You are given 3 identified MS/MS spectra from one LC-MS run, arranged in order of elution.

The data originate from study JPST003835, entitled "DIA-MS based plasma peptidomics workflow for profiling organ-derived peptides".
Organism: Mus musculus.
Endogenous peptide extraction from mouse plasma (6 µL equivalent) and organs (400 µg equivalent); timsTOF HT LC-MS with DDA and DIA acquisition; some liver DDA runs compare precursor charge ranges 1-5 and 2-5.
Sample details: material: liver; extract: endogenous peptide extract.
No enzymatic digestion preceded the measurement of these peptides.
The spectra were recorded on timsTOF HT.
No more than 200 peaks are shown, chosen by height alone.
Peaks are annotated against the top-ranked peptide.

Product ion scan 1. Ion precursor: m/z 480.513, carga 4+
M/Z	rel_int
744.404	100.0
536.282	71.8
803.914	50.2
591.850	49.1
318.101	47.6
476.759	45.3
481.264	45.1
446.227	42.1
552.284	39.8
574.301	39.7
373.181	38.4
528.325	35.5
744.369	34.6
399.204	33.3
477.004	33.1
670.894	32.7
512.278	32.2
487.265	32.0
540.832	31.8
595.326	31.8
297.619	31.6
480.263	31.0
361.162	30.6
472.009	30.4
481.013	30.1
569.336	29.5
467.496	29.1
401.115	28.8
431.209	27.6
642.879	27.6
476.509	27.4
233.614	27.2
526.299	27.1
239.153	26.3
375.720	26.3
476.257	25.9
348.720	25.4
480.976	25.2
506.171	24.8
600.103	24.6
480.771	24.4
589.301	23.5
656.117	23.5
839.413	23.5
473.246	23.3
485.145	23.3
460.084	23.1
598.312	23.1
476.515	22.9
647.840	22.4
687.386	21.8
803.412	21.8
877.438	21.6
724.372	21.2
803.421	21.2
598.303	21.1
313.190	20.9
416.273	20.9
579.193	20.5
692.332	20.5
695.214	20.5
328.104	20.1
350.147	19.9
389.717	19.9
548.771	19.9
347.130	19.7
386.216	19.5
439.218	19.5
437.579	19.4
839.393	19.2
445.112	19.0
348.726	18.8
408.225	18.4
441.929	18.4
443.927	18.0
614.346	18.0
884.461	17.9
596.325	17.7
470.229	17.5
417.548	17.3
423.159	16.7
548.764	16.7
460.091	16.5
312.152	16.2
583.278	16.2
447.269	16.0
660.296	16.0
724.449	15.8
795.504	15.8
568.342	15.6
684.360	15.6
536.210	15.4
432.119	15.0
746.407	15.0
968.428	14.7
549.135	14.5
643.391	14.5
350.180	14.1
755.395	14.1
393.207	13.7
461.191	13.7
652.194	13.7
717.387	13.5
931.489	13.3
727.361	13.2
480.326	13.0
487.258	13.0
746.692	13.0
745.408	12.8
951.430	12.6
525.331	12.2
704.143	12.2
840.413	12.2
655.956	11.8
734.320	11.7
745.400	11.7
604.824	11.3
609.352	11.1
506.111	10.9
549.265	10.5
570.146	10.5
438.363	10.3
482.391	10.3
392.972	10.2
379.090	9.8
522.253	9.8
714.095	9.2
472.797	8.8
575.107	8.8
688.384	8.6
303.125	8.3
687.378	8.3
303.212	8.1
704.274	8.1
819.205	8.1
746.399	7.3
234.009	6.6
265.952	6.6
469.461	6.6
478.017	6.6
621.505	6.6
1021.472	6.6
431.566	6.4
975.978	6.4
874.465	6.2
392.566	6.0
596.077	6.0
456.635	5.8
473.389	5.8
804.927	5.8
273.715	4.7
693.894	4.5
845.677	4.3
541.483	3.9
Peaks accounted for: 303.21 -> y2 | 595.33 -> y4 | 724.37 -> y5 | 839.39 -> y6 | 968.43 -> y7 | 548.77 -> y8(2+) | 598.30 -> y9(2+) | 399.20 -> y9(3+) | 647.84 -> y10(2+) | 803.41 -> y13(2+) | 526.30 -> b5 | 313.19 -> b6(2+) | 724.45 -> b7 | 540.83 -> b10(2+) | 951.43 -> y7-17 | 589.30 -> y9-18(2+) | 476.26 -> parent-17(4+) | 476.51 -> parent-17(4+)+i | 476.76 -> parent-17(4+)+2i | 596.33 -> y4+i
Ranking: {"KGKPDVVVKEDEEYKR": "90%"}

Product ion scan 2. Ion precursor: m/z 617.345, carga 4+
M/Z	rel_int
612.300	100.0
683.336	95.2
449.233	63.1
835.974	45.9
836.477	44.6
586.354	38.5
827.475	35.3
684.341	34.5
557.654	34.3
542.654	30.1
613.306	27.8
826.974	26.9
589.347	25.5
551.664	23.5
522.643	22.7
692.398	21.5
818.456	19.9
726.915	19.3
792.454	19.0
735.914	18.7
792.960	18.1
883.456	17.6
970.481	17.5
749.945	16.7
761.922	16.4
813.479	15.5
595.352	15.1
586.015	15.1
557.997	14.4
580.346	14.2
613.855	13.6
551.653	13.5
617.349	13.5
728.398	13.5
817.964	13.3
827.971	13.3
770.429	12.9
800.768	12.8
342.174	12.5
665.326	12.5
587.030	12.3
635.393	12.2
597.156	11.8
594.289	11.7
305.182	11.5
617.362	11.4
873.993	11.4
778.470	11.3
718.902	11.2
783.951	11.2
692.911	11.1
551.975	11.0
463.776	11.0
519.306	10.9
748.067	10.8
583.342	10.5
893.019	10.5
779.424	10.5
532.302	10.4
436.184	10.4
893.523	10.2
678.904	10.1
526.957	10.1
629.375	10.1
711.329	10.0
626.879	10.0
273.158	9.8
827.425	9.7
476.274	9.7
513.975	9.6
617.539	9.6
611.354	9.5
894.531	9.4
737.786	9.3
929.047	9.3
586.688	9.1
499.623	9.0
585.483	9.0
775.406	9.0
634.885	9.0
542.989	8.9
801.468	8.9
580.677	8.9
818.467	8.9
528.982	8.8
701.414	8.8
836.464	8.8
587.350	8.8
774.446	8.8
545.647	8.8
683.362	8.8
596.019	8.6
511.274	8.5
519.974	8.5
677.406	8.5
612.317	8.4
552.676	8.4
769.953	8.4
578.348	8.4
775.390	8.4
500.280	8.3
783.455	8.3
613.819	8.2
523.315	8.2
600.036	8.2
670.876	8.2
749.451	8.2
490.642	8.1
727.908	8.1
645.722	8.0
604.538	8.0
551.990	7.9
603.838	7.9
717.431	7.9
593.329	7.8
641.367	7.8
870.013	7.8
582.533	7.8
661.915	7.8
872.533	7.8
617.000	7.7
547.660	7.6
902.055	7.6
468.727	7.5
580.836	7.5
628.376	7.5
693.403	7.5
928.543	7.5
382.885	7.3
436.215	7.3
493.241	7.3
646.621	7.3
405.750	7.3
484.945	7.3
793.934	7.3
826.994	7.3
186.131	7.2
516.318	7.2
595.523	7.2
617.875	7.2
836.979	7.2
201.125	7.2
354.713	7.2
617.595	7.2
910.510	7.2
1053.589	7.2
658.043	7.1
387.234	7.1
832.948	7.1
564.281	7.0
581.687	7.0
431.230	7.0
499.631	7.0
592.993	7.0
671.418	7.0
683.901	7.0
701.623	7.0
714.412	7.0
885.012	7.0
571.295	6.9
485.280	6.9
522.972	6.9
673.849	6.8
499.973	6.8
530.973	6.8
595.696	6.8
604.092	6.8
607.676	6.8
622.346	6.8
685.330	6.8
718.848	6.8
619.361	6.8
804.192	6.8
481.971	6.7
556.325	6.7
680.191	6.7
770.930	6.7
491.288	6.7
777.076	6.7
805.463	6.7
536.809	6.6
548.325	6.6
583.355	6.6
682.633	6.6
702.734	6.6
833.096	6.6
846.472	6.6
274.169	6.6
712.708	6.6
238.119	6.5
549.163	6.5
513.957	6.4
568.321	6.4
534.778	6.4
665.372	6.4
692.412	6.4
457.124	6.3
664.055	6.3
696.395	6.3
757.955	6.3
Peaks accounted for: 305.18 -> y3 | 449.23 -> y5 | 612.30 -> y6 | 683.34 -> y7 | 342.17 -> y7(2+) | 883.46 -> y9 | 970.48 -> y10 | 500.28 -> b4 | 628.38 -> b5 | 463.78 -> b8(2+) | 578.35 -> b10(2+) | 634.89 -> b11(2+) | 692.40 -> b12(2+) | 499.62 -> b13(3+) | 792.45 -> b14(2+) | 835.97 -> b15(2+) | 557.65 -> b15(3+) | 595.35 -> b16(3+) | 431.23 -> y5-18 | 594.29 -> y6-18 | 665.33 -> y7-18 | 761.92 -> y15-18(2+) | 611.35 -> b5-17 | 683.90 -> b12-17(2+) | 783.46 -> b14-18(2+) | 783.95 -> b14-17(2+) | 826.97 -> b15-18(2+) | 827.48 -> b15-17(2+) | 201.13 -> int(LS) | 273.16 -> int(SGK) | 613.31 -> y6+i | 684.34 -> y7+i | 792.96 -> b14(2+)+i | 827.97 -> b15-17(2+)+i | 836.48 -> b15(2+)+i | 836.98 -> b15(2+)+2i
Ranking: {"RELTKALNTKLDLSSLAYSGKGT": "99%"}

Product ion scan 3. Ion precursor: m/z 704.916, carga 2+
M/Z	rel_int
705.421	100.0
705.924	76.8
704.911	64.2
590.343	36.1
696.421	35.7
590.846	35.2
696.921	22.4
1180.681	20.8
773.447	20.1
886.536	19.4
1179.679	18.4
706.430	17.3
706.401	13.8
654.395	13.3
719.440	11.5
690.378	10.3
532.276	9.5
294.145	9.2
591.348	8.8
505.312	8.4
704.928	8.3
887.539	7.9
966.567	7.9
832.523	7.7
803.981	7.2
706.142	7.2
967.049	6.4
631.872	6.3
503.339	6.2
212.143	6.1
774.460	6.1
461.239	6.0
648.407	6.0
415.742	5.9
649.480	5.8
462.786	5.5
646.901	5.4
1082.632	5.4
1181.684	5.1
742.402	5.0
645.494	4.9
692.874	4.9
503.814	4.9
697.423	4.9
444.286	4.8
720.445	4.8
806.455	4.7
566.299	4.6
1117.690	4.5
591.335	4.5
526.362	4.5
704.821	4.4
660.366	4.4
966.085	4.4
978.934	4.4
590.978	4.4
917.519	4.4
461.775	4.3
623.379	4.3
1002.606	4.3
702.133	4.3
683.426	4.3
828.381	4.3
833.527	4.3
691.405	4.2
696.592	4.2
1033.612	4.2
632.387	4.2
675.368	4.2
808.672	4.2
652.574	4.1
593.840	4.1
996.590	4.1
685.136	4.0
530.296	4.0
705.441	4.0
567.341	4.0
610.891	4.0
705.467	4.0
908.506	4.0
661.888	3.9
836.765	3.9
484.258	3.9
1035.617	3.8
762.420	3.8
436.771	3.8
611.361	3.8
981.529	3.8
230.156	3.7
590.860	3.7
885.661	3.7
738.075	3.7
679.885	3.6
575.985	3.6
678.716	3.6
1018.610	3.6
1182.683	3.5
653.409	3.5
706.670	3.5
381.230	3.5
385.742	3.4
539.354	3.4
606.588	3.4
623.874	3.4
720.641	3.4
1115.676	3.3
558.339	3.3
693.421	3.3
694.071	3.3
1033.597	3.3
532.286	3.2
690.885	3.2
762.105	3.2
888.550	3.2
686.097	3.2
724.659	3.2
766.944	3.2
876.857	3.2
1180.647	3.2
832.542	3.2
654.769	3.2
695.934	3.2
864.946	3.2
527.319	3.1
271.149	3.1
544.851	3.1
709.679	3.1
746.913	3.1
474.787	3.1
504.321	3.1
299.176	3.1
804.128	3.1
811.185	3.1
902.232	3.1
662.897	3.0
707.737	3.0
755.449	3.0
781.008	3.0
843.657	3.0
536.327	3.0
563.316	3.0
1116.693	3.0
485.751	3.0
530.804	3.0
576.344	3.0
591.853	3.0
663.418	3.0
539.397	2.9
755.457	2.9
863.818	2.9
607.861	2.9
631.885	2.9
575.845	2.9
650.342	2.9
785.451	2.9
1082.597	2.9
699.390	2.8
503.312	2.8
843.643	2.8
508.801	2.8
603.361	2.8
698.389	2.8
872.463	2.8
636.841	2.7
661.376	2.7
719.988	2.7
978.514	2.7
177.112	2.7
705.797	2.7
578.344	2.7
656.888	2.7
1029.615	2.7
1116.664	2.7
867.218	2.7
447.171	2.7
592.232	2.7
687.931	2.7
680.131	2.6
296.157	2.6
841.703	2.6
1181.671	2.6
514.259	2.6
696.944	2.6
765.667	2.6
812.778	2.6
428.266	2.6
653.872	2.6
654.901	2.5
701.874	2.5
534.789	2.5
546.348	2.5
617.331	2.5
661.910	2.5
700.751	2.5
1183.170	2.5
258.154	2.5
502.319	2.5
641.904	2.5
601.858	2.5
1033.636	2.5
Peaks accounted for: 294.15 -> y2 | 648.41 -> y5 | 719.44 -> y6 | 832.52 -> y7 | 1082.63 -> y9 | 1179.68 -> y10 | 590.34 -> y10(2+) | 654.40 -> y11(2+) | 690.38 -> b6 | 1002.61 -> b9 | 1115.68 -> b10 | 558.34 -> b10(2+) | 631.87 -> b11(2+) | 212.14 -> b2-18 | 704.91 -> parent(2+) | 461.24 -> int(PSYL) | 532.28 -> int(PSYLA) | 660.37 -> int(PSYLAK) | 590.85 -> y10(2+)+i | 654.90 -> y11(2+)+i | 720.45 -> y6+i | 833.53 -> y7+i | 1180.68 -> y10+i | 1181.68 -> y10+2i | 1182.68 -> y10+3i
Ranking: {"TKPSYLAKLIFQ": "99%"}